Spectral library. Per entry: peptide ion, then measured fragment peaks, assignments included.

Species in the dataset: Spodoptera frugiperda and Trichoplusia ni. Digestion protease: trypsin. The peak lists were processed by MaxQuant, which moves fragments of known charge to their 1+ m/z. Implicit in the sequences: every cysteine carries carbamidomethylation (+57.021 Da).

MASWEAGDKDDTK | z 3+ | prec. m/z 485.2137
• 129.10; 24.6 y1-H2O
• 130.07; 14.5
• 147.11; 13.7 y1
• 159.09; 24.0 imm. W
• 175.09; 41.0 a2
• 178.21; 4.9
• 185.17; 20.3
• 187.09; 4.8
• 203.08; 15.6 b2
• 213.16; 7.9
• 246.12; 16.7 int SW-CO
• 248.16; 41.1 y2
• 274.12; 24.3 int SW
• 316.13; 4.9 int WE
• 327.14; 4.4
• 341.22; 14.8
• 456.19; 3.5
• 476.26; 9.6
• 478.22; 3.9 y4
• 586.32; 12.7
• 602.24; 8.5
• 606.31; 10.1 y5
• 611.27; 8.7
• 652.79; 3.6 y12-H2O(2+)
• 731.28; 5.7
• 743.40; 4.6
• 757.39; 28.2
• 778.36; 22.2 y7
• 840.45; 26.2
• 849.39; 49.2 y8
• 855.38; 20.1
• 856.46; 3.7
• 960.43; 14.1 y9-H2O
• 968.55; 100.0
• 978.44; 42.9 y9
• 1004.40; 11.2
• 1075.44; 10.5
• 1164.53; 11.8 y10
• 1251.55; 21.7 y11
• 1322.59; 12.8 y12
ID confidence: 99%

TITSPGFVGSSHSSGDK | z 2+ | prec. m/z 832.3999
• 155.08; 2.7 int PG
• 171.08; 4.3
• 187.14; 28.7 a2
• 215.14; 15.5 b2
• 298.18; 5.1 b3-H2O
• 302.15; 5.9 int PGF
• 316.19; 6.0 b3
• 361.19; 1.5 int GFVG
• 367.20; 1.9
• 373.22; 2.4
• 385.21; 5.5 b4-H2O
• 401.22; 2.4 int PGFV
• 406.19; 2.9 y4
• 493.23; 4.5 y5
• 622.28; 1.9 y13-H2O(2+)
• 630.28; 4.3 y6
• 715.26; 1.7
• 717.32; 3.8 y7
• 725.34; 1.4 y15(2+)
• 769.37; 2.3
• 804.35; 5.3 y8
• 814.33; 1.5
• 843.36; 2.9 y9-H2O
• 856.40; 1.9
• 861.37; 31.9 y9
• 942.43; 1.7 y10-H2O
• 943.42; 2.1 y10-NH3
• 960.44; 19.5 y10
• 1107.51; 8.5 y11
• 1115.48; 4.3
• 1116.46; 1.6
• 1133.50; 2.1
• 1164.53; 17.5 y12
• 1243.57; 6.1 y13-H2O
• 1261.58; 100.0 y13
• 1330.61; 1.3 y14-H2O
• 1348.61; 20.1 y14
• 1413.64; 2.1
• 1431.64; 1.6 y15-H2O
• 1449.66; 20.3 y15
ID confidence: 99%

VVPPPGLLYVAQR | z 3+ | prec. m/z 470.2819
• 120.08; 7.0
• 126.05; 7.5
• 136.08; 42.1 imm. Y
• 171.15; 64.5 a2
• 175.12; 23.0 y1
• 199.14; 8.9 b2
• 199.18; 35.0 int LL-CO
• 227.10; 6.9
• 227.18; 6.8 int LL
• 235.87; 5.6
• 237.15; 12.7 y4(2+)
• 273.96; 5.9
• 288.20; 21.5
• 349.19; 6.9 int PPPG
• 371.31; 6.2
• 374.21; 64.9 y3
• 462.27; 38.7 int PPPGL
• 473.29; 65.6 y4
• 566.29; 7.6
• 575.36; 61.4 int PPPGLL
• 605.85; 25.1 y11(2+)
• 636.35; 77.0 y5
• 710.44; 6.6
• 713.36; 53.5
• 738.42; 9.9
• 749.43; 11.5 y6
• 890.96; 6.7
• 1016.59; 85.8 y9
• 1085.53; 7.5
• 1113.65; 100.0 y10
ID confidence: 99%

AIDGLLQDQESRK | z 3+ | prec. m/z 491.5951
• 129.10; 4.3 y1-H2O
• 136.08; 10.3
• 147.11; 3.6 y1
• 157.12; 3.2
• 157.13; 100.0 a2
• 185.13; 26.9 b2
• 185.17; 23.6
• 187.14; 6.8
• 199.18; 8.4
• 213.16; 12.2
• 215.14; 7.1
• 237.12; 10.3
• 258.14; 4.4
• 286.14; 50.4 int IDG
• 390.25; 7.8 y3
• 399.23; 7.8 int IDGL
• 403.99; 3.7
• 422.00; 3.2
• 483.24; 7.5
• 484.75; 3.8
• 519.30; 4.3 y4
• 558.81; 3.1 y9(2+)
• 573.78; 13.7
• 574.27; 4.3
• 620.35; 8.3
• 630.32; 13.7 y5-NH3
• 647.35; 21.3 y5
• 684.35; 45.9
• 762.37; 51.1 y6
• 872.44; 3.9
• 873.41; 28.1 y7-NH3
• 882.42; 12.8
• 883.44; 10.7
• 890.43; 77.8 y7
• 1003.52; 69.7 y8
• 1045.50; 31.0
• 1146.55; 11.8
• 1173.62; 40.2 y10
• 1271.64; 8.0
• 1288.65; 84.8 y11
ID confidence: 99%